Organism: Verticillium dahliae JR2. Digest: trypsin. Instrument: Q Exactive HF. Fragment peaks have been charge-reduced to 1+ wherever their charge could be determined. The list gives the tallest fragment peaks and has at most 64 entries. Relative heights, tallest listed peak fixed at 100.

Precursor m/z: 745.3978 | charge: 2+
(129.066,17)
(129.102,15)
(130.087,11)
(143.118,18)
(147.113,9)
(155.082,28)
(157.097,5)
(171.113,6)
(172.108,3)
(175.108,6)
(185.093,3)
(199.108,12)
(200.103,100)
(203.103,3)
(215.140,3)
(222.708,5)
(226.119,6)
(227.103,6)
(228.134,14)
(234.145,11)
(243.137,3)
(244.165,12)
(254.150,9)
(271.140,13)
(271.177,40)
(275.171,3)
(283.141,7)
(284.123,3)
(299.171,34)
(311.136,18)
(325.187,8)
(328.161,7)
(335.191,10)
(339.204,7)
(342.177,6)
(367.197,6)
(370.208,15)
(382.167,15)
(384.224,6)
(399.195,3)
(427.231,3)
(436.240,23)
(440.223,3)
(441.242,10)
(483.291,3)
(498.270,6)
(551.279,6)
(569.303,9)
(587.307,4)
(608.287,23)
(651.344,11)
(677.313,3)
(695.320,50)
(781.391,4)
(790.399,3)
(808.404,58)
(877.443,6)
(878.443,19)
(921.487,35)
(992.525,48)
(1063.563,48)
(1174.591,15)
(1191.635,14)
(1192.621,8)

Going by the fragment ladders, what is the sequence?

Precursor m/z 745.3978 at 2+ works out to 1488.781 Da neutral mass.

y ions in order from the C-terminus, measured from water plus a proton (19.018):
y1 147.113: +128.095 = K
y2 234.145: +87.032 = S
y3 335.191: +101.046 = T
y4 436.240: +101.049 = T
y6 608.287: +172.047 = a gap that may be D + G (this step gives no order)
y7 695.320: +87.033 = S
y8 808.404: +113.084 = L/I
y9 921.487: +113.083 = L/I
y10 992.525: +71.038 = A
y11 1063.563: +71.038 = A
From the last y ion to the whole peptide (MH+): 426.23 = a stretch of undetermined residues

b ions read from the N-terminal end; the starting point is a proton (1.007):
b(n) 129.066: +128.059 = a gap that may be Q, or A + G (this step gives no order)
b(n) 200.103: +71.037 = A
b(n) 299.171: +99.068 = V
b(n) 427.231: +128.060 = Q
b(n) 498.270: +71.039 = A
b(n) 569.303: +71.033 = A

Reading, N- to C-terminus: [128.059]AVQAALLS[172.047]TTSK (unresolved stretches are given as masses). L stands for leucine or isoleucine, which have the same mass.

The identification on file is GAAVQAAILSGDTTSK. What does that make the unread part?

- GA: calculated 128.059, observed 128.059
- GD: calculated 172.048, observed 172.047
The whole peptide comes to 1488.778 Da, against 1488.781 measured.

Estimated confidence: almost certain, 99%
Peak annotations: 129.066 b_2, 129.102 y_1-H2O, 130.087 y_1-NH3, 143.118 int(AV-CO), 147.113 y_1, 171.113 int(AV), 172.108 a_3, 175.108 int(TT-CO), 185.093 int(TT-H2O), 200.103 b_3, 203.103 int(TT), 228.134 int(VQ), 234.145 y_2, 271.140 int(QAA), 271.177 a_4, 299.171 b_4, 335.191 y_3, 370.208 int(AAVQ), 384.224 int(QAAI), 427.231 b_5, 436.240 y_4, 498.270 b_6, 569.303 b_7, 587.307 y_12-H2O(2+), 608.287 y_6, 677.313 y_7-H2O, 695.320 y_7, 790.399 y_8-H2O, 808.404 y_8, 921.487 y_9, 992.525 y_10, 1063.563 y_11, 1174.591 y_12-NH3